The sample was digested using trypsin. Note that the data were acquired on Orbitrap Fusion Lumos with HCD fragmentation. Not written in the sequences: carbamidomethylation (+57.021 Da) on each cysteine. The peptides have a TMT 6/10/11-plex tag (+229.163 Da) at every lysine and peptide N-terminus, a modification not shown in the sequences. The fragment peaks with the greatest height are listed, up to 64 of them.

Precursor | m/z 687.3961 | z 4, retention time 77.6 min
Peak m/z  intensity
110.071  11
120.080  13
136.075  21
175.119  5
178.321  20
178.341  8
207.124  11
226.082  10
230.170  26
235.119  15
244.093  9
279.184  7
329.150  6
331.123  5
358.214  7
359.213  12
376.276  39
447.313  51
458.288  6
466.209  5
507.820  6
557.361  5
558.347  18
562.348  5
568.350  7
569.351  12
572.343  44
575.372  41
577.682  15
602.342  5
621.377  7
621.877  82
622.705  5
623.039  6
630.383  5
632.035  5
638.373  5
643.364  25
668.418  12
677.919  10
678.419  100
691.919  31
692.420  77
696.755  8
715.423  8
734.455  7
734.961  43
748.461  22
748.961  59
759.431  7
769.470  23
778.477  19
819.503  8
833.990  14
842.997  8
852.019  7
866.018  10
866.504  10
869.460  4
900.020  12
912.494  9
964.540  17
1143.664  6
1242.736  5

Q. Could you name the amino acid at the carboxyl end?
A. It is lysine (K).

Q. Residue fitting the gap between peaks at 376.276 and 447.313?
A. Measured gap 71.037 versus residue mass 71.037: a match to alanine (A).

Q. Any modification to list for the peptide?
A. Negative.

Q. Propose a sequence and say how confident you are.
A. KAQEVEVLLSENEMLQAK (0.99)

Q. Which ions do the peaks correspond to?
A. 226.08 int EN-H2O | 230.17 tag ion | 244.09 int EN | 331.12 int SEN | 376.28 y1 | 447.31 y2 | 458.29 b4(2+) | 507.82 b5(2+) | 557.36 y3-H2O | 558.35 y3-NH3 | 572.34 b6(2+) | 575.37 y3 | 621.88 b7(2+) | 678.42 b8(2+) | 734.96 b9(2+) | 769.47 b10-H2O(2+) | 778.48 b10(2+) | 819.50 y5 | 833.99 b11-H2O(2+) | 843.00 b11(2+) | 900.02 b12(2+) | 964.54 b13(2+) | 1242.74 b7

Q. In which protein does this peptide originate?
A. GRIP1-associated protein 1 (GRIPAP1, Q4V328), residues 64 to 81.